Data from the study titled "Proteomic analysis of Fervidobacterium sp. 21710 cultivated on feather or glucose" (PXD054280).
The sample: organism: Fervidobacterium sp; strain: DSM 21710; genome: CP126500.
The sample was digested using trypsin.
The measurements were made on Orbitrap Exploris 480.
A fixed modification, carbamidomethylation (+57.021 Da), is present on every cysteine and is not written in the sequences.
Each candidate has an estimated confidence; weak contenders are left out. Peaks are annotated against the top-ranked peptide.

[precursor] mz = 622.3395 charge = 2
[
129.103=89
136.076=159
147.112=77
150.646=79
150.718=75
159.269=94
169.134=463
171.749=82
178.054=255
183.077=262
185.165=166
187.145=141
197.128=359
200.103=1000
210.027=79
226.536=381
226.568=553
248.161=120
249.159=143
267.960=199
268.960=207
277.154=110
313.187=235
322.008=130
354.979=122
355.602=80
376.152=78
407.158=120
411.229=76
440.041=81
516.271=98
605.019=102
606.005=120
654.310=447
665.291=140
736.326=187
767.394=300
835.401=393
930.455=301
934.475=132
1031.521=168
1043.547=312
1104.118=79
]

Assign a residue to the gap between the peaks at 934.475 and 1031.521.
The match is proline (P): gap 97.046, residue mass 97.053.

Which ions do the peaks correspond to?
147.112 (y1 +K), 665.291 (y6), 736.326 (y7 +A), 835.401 (y8 +V), 934.475 (y9 +V), 1031.521 (y10 +P), 516.271 (y10++), 129.103 (y1-H2O), 185.165 (a2)

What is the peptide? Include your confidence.
1. VLPVVASDNMAK	99%

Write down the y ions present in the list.
y1, y6, y7, y8, y9 and y10.

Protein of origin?
Enoyl-[acyl-carrier-protein] reductase FabK (fabK, A0A7V4KBK1, Fervidobacterium pennivorans), residues 117 to 128 (other genes whose proteins hold it: 1).

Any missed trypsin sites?
None.